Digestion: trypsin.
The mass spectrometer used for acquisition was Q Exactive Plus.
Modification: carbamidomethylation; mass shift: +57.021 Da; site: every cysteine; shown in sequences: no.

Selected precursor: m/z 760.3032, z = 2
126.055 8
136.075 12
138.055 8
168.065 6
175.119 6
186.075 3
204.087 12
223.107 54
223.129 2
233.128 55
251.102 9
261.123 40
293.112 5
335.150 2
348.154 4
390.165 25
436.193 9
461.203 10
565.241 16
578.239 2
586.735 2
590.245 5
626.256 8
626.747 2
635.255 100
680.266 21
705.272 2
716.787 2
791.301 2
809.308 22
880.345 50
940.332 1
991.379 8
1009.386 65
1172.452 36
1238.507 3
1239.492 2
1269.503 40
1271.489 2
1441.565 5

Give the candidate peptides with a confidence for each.
#1 SYPYEAEDETCR - 99%

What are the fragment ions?
635.255 y10^2+
1009.386 y8
233.128 int(YP-28)
223.107 a2
880.345 y7
261.123 int(YP)
1269.503 y10
1172.452 y9
390.165 int(PYE)
809.308 y6
680.266 y5
565.241 y4
136.075 imm(Y)
461.203 int(PYEA)
251.102 b2
436.193 y3
991.379 y8-18
626.256 y10-18^2+
175.119 y1
590.245 int(PYEAE)
293.112 int(YE)
348.154 b3
626.747 y10-17^2+
791.301 y6-18
705.272 int(PYEAED)
716.787 y11^2+
335.150 y2

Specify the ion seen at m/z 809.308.
Ion: y6. m/z: 809.308. Corresponds to the last 6 residues (EDETCR), charge 1+.